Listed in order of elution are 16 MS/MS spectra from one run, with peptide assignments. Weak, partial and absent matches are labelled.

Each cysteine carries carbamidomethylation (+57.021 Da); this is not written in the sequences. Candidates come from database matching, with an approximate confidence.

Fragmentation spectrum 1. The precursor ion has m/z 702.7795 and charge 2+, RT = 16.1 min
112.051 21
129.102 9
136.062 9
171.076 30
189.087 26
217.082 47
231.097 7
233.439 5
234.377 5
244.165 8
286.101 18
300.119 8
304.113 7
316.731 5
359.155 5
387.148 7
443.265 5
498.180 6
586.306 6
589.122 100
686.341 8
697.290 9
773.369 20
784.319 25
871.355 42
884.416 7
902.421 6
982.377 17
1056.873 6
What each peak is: b2 at 217.082; y8 at 871.355; a2 at 189.087; y7 at 784.319; b3-H2O at 286.101; y9-H2O at 982.377; y6 at 697.290; y1-H2O at 129.102; y2 at 244.165; y7-H3PO4 at 686.341; b4-H2O at 387.148; int(TE) at 231.097; b3 at 304.113; y9-H3PO4 at 902.421
Peptide call: TDSTESSGTQS[Phospho]PK (good, 85%) / TDSTESSGT[Phospho]QSPK (speculative, 10%)
Localization is not certain.

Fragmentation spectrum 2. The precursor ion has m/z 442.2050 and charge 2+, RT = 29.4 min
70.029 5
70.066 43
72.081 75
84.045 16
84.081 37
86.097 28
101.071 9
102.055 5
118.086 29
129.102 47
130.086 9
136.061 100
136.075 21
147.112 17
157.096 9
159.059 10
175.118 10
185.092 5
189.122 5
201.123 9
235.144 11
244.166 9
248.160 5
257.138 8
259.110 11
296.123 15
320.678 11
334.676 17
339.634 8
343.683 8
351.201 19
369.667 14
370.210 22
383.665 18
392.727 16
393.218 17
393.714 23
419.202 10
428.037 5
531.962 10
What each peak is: V immonium at 72.081; K-NH3 immonium at 84.081; y1 at 118.086; b7 2+ at 383.665; precursor-H3PO4 2+ at 393.218; b7-H3PO4 2+ at 334.676; E-H2O immonium at 84.045; b6-NH3 2+ at 339.634; E immonium at 102.055; y2 at 189.122
Peptide call: KRS[Phospho]GEGAV (good, 90%)

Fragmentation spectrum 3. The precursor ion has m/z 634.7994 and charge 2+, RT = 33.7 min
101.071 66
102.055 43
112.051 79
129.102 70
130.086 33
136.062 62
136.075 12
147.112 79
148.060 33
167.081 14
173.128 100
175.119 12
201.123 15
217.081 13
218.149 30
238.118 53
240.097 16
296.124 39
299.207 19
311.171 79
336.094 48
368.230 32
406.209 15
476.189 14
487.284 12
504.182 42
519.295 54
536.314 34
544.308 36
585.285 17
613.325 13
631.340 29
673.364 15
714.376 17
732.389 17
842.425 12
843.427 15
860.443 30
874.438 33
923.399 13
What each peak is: y1 at 147.112; b3-H3PO4 at 311.171; y1-H2O at 129.102; Q immonium at 101.071; y6 at 544.308; y1-NH3 at 130.086; y2 at 218.149; y9 at 860.443; y7 at 631.340; y8-H2O at 714.376; y8 at 732.389; y2-NH3 at 201.123; y9-NH3 at 843.427; y7-H2O at 613.325; y9-H2O at 842.425; y5 at 487.284
Peptide call: S[Phospho]LQQTSGPATAK (firm, 99%)

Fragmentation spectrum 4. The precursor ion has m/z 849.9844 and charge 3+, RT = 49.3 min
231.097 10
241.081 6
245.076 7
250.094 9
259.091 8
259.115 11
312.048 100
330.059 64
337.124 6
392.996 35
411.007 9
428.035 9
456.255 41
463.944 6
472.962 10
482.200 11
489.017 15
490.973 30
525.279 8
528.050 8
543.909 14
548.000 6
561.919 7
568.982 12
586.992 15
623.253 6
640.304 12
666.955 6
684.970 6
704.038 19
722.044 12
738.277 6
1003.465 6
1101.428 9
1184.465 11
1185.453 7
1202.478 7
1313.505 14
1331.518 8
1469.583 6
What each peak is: y4 at 456.255; b11-H2O at 1313.505; y6-H3PO4 at 640.304; b10-H2O at 1184.465; y8 2+ at 482.200; a2 at 231.097; b11 at 1331.518; b2 at 259.091; y5-H3PO4 at 525.279; b10 at 1202.478; b10-NH3 at 1185.453; y6 at 738.277; y5 at 623.253; b2-H2O at 241.081
Peptide call: EEVDEDRDVDESS[Phospho]PQDS[Phospho]PPSR (fair, 75%) / EEVDEDRDVDES[Phospho]SPQDS[Phospho]PPSR (speculative, 15%)
Localization is not certain.

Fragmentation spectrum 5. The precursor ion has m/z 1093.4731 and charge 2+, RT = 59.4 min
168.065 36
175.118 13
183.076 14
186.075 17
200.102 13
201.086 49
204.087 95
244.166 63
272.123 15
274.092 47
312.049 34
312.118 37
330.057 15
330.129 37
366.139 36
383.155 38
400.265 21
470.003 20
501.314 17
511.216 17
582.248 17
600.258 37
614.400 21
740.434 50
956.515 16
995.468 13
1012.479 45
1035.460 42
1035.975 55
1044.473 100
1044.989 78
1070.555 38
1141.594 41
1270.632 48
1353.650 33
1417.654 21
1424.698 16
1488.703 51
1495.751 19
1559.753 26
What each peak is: precursor-H3PO4 2+ at 1044.473; y2 at 244.166; y14-H3PO4 at 1488.703; y7-H3PO4 at 740.434; b2 at 201.086; y12-H3PO4 at 1270.632; y11-H3PO4 at 1141.594; b4-H2O at 383.155; y10-H3PO4 at 1070.555; b3-H2O at 312.118; b6 at 600.258; b3 at 330.129; y15-H3PO4 at 1559.753; y13-H3PO4 at 1417.654; y3 at 400.265; y5 at 614.400; y4 at 501.314; b6-H2O at 582.248; b5-H2O at 511.216; y9-H3PO4 at 956.515; int(AEA) at 272.123; b2-H2O at 183.076; int(AQ) at 200.102
Peptide call: EAEAQAAM[Oxidation]EANSEGS[Phospho]LTRPK (firm, 98%)

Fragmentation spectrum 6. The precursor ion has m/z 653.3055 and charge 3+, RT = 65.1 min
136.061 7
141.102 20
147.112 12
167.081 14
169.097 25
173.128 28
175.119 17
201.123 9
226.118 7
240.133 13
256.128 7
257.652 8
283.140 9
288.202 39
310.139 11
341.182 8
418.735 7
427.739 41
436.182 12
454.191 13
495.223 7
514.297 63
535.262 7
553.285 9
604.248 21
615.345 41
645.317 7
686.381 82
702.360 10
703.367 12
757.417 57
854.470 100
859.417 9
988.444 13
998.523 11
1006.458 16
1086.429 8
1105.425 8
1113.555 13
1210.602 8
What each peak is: y8 at 854.470; y6 at 686.381; y4 at 514.297; y7 at 757.417; y8 2+ at 427.739; y5 at 615.345; y2 at 288.202; int(PA) at 169.097; int(PA-CO) at 141.102; y1 at 175.119; b11-H3PO4 at 1006.458; y11 at 1113.555; int(PAA) at 240.133; int(PPDGS) at 454.191; y10 at 998.523; int(PPD) at 310.139; b3-NH3 at 283.140; b11-H2O at 1086.429; y12 at 1210.602; y4 2+ at 257.652; int(PAAT) at 341.182; int(SPA) at 256.128; y8-H2O 2+ at 418.735
Peptide call: GNKSPS[Phospho]PPDGSPAATPEIR (tentative, 55%) / GNKS[Phospho]PSPPDGSPAATPEIR (tentative, 45%)
Localization is not certain.

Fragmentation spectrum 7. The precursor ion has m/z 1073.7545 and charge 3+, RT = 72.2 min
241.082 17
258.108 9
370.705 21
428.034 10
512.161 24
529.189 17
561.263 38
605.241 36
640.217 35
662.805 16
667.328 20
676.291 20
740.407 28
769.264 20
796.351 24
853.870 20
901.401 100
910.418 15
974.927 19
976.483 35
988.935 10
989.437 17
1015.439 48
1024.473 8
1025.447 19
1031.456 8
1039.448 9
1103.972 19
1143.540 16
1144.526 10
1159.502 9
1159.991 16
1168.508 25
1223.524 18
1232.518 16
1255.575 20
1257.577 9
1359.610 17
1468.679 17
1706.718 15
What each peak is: y7 at 901.401; y8 at 1015.439; y4 at 561.263; y13 2+ at 796.351; y5 at 676.291; y14 2+ at 853.870; y16 2+ at 974.927; y18 2+ at 1103.972; y20-H2O 2+ at 1223.524; y11 at 1359.610; y9 at 1143.540; y20 2+ at 1232.518; y14 at 1706.718; y15 2+ at 910.418; y19-NH3 2+ at 1159.502; y17 2+ at 1039.448; int(QE) at 258.108
Peptide call: ESES[Phospho]DQEQEEEIDMTSEKNPQDEQER (tentative, 50%) / ES[Phospho]ESDQEQEEEIDMTSEKNPQDEQER (tentative, 45%)
Localization is not certain.

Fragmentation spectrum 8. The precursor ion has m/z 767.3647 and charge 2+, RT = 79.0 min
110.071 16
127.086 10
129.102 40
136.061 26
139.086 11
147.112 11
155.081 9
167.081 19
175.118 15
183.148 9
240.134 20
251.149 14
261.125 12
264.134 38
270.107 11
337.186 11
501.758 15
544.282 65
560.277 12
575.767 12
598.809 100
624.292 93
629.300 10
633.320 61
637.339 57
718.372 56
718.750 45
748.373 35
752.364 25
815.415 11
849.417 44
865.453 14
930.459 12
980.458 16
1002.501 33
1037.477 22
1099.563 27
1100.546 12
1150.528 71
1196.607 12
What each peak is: y11 2+ at 598.809; y12-H3PO4 2+ at 633.320; y6 at 637.339; precursor-H3PO4 2+ at 718.372; y9 at 1002.501; y10 at 1099.563; y7 at 752.364; b3-H3PO4 at 240.134; H immonium at 110.071; y1 at 175.118; y9 2+ at 501.758; y8 at 865.453; int(HL) at 251.149; int(PPHLD) at 560.277; y11 at 1196.607; int(DGP) at 270.107; b4-H3PO4 at 337.186; int(GP-CO) at 127.086; int(GP) at 155.081
Peptide call: AVS[Phospho]PPHLDGPPNPR (firm, 99%)

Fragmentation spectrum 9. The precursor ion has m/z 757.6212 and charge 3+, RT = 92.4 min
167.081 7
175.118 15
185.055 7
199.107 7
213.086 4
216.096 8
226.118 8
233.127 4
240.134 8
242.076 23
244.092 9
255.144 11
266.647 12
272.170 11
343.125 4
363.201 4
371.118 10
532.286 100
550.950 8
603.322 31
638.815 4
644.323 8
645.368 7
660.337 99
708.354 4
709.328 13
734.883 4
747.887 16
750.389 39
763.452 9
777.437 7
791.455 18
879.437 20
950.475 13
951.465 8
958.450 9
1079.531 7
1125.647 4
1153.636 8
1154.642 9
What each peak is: y4 at 532.286; y6 at 750.389; y5 at 603.322; b3-H3PO4 at 242.076; y7 at 879.437; y1 at 175.118; y8 at 950.475; y4 2+ at 266.647; y2 at 272.170; y2-NH3 at 255.144; b4-H3PO4 at 371.118; b2-H3PO4 at 185.055; y12-H2O 2+ at 708.354
Peptide call: S[Phospho]DGESDS[Phospho]PEKEAEFAPYPR (fair, 80%) / S[Phospho]DGES[Phospho]DSPEKEAEFAPYPR (speculative, 15%) / SDGES[Phospho]DS[Phospho]PEKEAEFAPYPR (speculative, 5%)
Localization is not certain.

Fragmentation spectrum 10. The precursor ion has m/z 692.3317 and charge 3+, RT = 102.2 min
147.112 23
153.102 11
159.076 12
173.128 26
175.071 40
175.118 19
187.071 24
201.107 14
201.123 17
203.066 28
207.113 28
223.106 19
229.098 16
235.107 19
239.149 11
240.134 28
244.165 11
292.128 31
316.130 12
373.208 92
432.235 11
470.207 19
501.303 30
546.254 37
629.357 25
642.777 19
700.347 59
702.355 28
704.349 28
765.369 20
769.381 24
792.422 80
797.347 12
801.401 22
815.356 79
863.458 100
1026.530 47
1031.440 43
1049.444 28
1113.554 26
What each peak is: y7 at 863.458; y3 at 373.208; y6 at 792.422; b9 at 815.356; y8 at 1026.530; b11-H2O at 1031.440; a2 at 175.071; b6 at 546.254; int(YQ) at 292.128; y4 at 501.303; b11 at 1049.444; int(FS-CO) at 207.113; b2 at 203.066; y9 at 1113.554; y5 at 629.357; y1 at 147.112; y13 2+ at 765.369; int(FS) at 235.107; b5 2+ at 223.106; b9-H2O at 797.347; y7 2+ at 432.235
Peptide call: DSGGKTPGDFSYAYQKPEK (firm, 99%)

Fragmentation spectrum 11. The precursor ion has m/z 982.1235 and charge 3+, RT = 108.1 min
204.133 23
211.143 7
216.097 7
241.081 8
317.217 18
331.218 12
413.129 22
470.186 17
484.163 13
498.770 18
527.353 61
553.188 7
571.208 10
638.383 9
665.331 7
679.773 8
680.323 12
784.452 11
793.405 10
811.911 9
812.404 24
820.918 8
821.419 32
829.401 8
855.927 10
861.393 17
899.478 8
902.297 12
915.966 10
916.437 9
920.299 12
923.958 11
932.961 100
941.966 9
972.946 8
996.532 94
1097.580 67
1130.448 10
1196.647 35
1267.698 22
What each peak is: y9 at 996.532; y10 at 1097.580; y5 at 527.353; y11 at 1196.647; y16-NH3 2+ at 812.404; y2 at 204.133; b4-H2O at 413.129; y9 2+ at 498.770; y3 at 317.217; int(PDEQ) at 470.186; b5-H2O at 484.163; b9 at 920.299; b9-H2O at 902.297; int(PDEQPI) at 680.323; y7 at 784.452; b11 at 1130.448; y17-NH3 2+ at 855.927; y6-NH3 at 638.383; y16-H2O 2+ at 811.911; y16 2+ at 820.918; b2-H2O at 241.081; y8 at 899.478; int(PL) at 211.143; int(SQ) at 216.097
Peptide call: EEGDASEDSPLSSASSQAVTPDEQPILGK (good, 90%)

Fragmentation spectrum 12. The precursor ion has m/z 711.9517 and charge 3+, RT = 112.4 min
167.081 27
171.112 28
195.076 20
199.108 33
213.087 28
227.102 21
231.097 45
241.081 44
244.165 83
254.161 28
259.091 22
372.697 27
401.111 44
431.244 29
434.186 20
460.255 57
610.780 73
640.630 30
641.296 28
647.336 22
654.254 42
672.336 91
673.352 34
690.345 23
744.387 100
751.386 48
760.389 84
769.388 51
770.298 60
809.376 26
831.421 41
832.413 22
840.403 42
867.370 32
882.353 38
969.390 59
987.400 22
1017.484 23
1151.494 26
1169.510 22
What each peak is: y6-H3PO4 at 672.336; y2 at 244.165; b8-H2O at 969.390; y4-H3PO4 at 460.255; y7-H3PO4 at 769.388; a2 at 231.097; b3-H2O at 401.111; b2-H2O at 241.081; b7-H2O at 882.353; y7 at 867.370; int(PR) at 254.161; int(PD) at 213.087; y14-H3PO4 2+ at 809.376; b8 at 987.400; b2 at 259.091; b10-H3PO4 at 1169.510; y7 2+ at 434.186
Peptide call: EECPRPMSIS[Phospho]PPDFS[Phospho]PK (good, 90%)

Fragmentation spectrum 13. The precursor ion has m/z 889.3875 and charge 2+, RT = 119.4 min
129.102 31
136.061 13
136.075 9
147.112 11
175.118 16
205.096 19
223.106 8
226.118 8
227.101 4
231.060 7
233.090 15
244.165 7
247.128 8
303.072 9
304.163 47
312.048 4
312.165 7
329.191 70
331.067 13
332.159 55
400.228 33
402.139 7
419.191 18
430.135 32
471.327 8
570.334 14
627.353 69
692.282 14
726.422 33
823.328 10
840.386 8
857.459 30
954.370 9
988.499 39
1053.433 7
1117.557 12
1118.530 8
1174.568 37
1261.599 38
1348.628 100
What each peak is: y14 at 1348.628; y3 at 329.191; y7 at 627.353; b3-H3PO4 at 332.159; y10 at 988.499; y13 at 1261.599; y12 at 1174.568; y8 at 726.422; y4 at 400.228; b3 at 430.135; y9 at 857.459; b4-H3PO4 at 419.191; y1 at 175.118; b2-H3PO4 at 233.090; y6 at 570.334; b7-H3PO4 at 692.282; b2 at 331.067; y11 at 1117.557; b8-H3PO4 at 823.328; Y immonium at 136.075; a2 at 303.072; b9-H3PO4 at 954.370; int(APG) at 226.118; precursor-H3PO4 2+ at 840.386; a3 at 402.139; y3-NH3 at 312.165; b10-H3PO4 at 1053.433
Peptide call: S[Phospho]YVSSGEMMVGGLAPGR (firm, 99%)

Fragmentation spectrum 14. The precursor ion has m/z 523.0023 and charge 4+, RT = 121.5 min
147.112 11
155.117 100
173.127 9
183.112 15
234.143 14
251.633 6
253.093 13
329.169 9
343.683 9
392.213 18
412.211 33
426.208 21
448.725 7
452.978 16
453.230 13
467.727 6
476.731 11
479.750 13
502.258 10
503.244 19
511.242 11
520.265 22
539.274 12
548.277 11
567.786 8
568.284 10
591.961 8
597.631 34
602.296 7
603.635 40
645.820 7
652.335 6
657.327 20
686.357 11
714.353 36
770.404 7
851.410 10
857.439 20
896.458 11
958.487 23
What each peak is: y16 3+ at 603.635; int(PDRTPF) at 714.353; y9 at 958.487; y5 at 520.265; y8 at 857.439; y6 at 657.327; y5-NH3 at 503.244; y4 at 392.213; y16 4+ at 452.978; b2-H3PO4 at 183.112; y2 at 234.143; a2 at 253.093; y9 2+ at 479.750; y16 4+ M+1 at 453.230; y10-H2O 2+ at 539.274; y10 2+ at 548.277; y1 at 147.112; b8-H3PO4 at 896.458; b10-H3PO4 2+ M+1 at 568.284; y5-H2O at 502.258; y6 2+ at 329.169; b10-H3PO4 2+ at 567.786; b8-H3PO4 2+ at 448.725; y7 at 770.404; b6-H3PO4 at 652.335; y5-H2O 2+ at 251.633
Peptide call: S[Phospho]LPDRTPFHTSLHQGTSK (fair, 70%) / SLPDRT[Phospho]PFHTSLHQGTSK (speculative, 30%)
Localization is not certain.

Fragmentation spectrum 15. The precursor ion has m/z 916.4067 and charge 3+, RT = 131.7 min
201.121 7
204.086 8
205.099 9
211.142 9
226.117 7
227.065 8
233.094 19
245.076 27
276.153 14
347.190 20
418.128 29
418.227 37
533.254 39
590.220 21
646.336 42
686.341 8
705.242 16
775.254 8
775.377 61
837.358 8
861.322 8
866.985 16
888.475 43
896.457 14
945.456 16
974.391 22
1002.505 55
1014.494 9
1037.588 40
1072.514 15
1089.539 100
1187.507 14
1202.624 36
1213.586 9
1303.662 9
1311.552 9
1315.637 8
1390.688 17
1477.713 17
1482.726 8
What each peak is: y10 at 1089.539; y7 at 775.377; y9 at 1002.505; y6 at 646.336; y5 at 533.254; y4 at 418.227; y11 at 1202.624; int(ED) at 245.076; b9-H3PO4 at 974.391; b5 at 590.220; y3 at 347.190; b2 at 233.094; y13 at 1390.688; y14 at 1477.713; b6 at 705.242; y10-NH3 at 1072.514; y2 at 276.153; a2 at 205.099; y12 at 1303.662; b7-NH3 at 775.254; int(ED-H2O) at 227.065; int(SL) at 201.121
Peptide call: MTNNEDSLS[Phospho]PTSSTLSNLELDAAEK (good, 90%) / MTNNEDS[Phospho]LSPTSSTLSNLELDAAEK (speculative, 5%)
Localization is not certain.

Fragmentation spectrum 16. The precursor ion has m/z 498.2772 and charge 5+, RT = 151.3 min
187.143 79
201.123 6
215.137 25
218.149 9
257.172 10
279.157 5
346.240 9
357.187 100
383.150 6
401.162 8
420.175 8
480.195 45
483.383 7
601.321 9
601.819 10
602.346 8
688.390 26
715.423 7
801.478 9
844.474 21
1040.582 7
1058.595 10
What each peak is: a2 at 187.143; y6 at 688.390; b2 at 215.137; y11 2+ M+1 at 601.819; b10 at 1058.595; y7 at 801.478; y2 at 218.149; y3 at 346.240; y11 2+ at 601.321; int(PSDT) at 401.162; b6 at 602.346; b7 at 715.423; b10-H2O at 1040.582; y2-NH3 at 201.123
Peptide call: TLTGKTITLEVEPSDTIENVKAK (good, 90%)

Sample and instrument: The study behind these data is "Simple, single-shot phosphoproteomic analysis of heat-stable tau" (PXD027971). The study's record names Macaca mulatta and Rattus norvegicus. Experimental condition: material: dorsolateral prefrontal cortex; time: 15.5 years of age; age group: young; extract: heat-stable fraction, TiO2 phosphopeptide enrichment. Digestion enzyme: trypsin. Run on Q Exactive.